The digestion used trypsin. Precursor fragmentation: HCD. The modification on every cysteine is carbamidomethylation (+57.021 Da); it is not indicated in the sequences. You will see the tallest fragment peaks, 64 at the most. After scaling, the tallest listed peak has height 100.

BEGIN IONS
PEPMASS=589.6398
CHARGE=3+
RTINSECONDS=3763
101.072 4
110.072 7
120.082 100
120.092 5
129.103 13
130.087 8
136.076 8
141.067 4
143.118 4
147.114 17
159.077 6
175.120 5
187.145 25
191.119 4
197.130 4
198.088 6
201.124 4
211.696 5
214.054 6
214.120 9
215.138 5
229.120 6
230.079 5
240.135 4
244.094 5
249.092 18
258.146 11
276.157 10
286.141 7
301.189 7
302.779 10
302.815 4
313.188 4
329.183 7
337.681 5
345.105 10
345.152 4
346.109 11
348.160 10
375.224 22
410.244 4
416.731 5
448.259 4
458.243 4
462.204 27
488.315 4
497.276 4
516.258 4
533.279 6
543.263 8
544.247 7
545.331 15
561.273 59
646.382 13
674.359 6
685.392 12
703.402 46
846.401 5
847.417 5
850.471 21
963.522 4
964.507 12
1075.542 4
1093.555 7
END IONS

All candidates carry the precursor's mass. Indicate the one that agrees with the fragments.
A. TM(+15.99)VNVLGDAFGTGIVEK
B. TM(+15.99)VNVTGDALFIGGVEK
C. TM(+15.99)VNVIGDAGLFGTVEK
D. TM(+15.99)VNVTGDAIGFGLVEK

Choose A, TM(+15.99)VNVLGDAFGTGIVEK.

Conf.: very strong, 99%
Peak identities:
120.082	imm. F
561.273	b5
703.402	y7
462.204	b4
375.224	y3
850.471	y8
249.092	b2
147.114	y1
545.331	y5
646.382	y6
129.103	y1-H2O
685.392	y7-H2O
258.146	y2-H2O
276.157	y2
348.160	b3
214.120	int VN
130.087	y1-NH3
543.263	b5-H2O
329.183	int GTGI
1093.555	y11
286.141	int LGD
544.247	b5-NH3
159.077	int GT
674.359	b6
533.279	a5
229.120	int VE
846.401	b8
244.094	int GDA
416.731	y8-H2O(2+)
488.315	y4
313.188	int VNV
497.276	b5-CH4SO
141.067	int GT-H2O
201.124	int VE-CO
1075.542	y11-H2O